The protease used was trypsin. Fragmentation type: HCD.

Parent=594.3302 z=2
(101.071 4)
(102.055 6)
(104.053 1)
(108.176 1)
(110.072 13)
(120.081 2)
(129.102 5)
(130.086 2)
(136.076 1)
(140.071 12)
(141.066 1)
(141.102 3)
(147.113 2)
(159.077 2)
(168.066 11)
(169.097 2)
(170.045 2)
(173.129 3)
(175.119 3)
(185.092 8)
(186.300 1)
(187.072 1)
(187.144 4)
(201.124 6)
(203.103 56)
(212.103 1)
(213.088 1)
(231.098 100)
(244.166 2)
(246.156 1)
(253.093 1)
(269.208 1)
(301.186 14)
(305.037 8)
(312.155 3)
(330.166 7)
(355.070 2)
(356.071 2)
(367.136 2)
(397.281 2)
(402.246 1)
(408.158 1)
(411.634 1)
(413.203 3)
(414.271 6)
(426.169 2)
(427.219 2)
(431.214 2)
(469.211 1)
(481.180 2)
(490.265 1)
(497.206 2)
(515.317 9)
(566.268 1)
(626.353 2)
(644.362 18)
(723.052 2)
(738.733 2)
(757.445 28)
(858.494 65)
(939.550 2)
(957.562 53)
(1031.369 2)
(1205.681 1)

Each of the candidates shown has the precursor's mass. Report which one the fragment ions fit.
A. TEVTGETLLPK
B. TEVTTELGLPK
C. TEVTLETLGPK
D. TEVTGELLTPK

Answer: C (TEVTLETLGPK). Matching the b and y ions to the spectrum gives 8 for A, 9 for B, 12 for C and 8 for D.

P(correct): 0.99
Assignments: b2 at 231.098; y8 at 858.494; a2 at 203.103; y9 at 957.562; y7 at 757.445; y6 at 644.362; y3 at 301.186; y5 at 515.317; b3 at 330.166; E immonium at 102.055; internal-VT at 201.124; y4 at 414.271; y1-H2O at 129.102; b3-H2O at 312.155; internal-VT-CO at 173.129; b4-H2O at 413.203; y9-H2O at 939.550; y2 at 244.166; y1-NH3 at 130.086; y1 at 147.113; y6-H2O at 626.353; b4 at 431.214; b2-H2O at 213.088